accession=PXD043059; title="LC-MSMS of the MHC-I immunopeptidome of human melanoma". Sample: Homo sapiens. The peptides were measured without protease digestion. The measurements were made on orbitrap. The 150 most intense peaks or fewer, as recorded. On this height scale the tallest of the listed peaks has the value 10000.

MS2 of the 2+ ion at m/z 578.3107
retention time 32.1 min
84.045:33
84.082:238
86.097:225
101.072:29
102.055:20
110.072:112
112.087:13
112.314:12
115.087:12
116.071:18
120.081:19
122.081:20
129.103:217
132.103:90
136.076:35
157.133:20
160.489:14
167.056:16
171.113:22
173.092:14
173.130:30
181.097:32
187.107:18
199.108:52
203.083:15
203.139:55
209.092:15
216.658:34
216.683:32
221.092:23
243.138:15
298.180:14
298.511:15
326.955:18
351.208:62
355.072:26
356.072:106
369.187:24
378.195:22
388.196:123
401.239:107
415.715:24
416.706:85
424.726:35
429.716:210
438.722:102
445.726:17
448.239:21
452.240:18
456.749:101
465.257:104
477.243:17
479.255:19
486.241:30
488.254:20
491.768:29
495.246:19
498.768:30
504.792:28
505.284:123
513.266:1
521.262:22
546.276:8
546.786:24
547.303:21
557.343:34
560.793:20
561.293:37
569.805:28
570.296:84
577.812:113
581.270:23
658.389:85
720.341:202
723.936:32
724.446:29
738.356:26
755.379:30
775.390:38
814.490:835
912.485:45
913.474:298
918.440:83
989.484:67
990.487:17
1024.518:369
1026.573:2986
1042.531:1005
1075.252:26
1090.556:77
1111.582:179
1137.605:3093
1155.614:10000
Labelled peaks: 132.103 y1 +L, 203.139 y2 +A, 401.239 y4 +PT, 557.343 y5 +R, 658.389 y6 +T, 814.490 y7 +R, 465.257 y8(2+) +D, 1026.573 y9 +P, 755.379 b6, 378.195 b6(2+), 477.243 b8(2+) +PT, 1024.518 b9 +A, 912.485 y8-NH3, 456.749 y8-NH3(2+), 209.092 b2-H2O, 581.270 b5-H2O, 738.356 b6-NH3, 369.187 b6-H2O(2+), 102.055 a1, 199.108 a2, 1155.614 prec, 84.045 imm. E-H2O, 86.097 imm. L/I, 112.087 imm. R-NH3
Candidates: {"EPDRTRPTAL": 0.99}
Modifications: none; Molecular formula: C48H82N16O17; Monoisotopic mass: 1154.6044 Da; Explained intensity: 67%; Backbone bonds with an ion: 8 of 9; Protein match: CCR4-NOT transcription complex subunit 6 (CNOT6, Q9ULM6); Species: Homo sapiens; Measured neutral mass: 1154.607 Da; Residues whose order the peaks leave open: P7-T8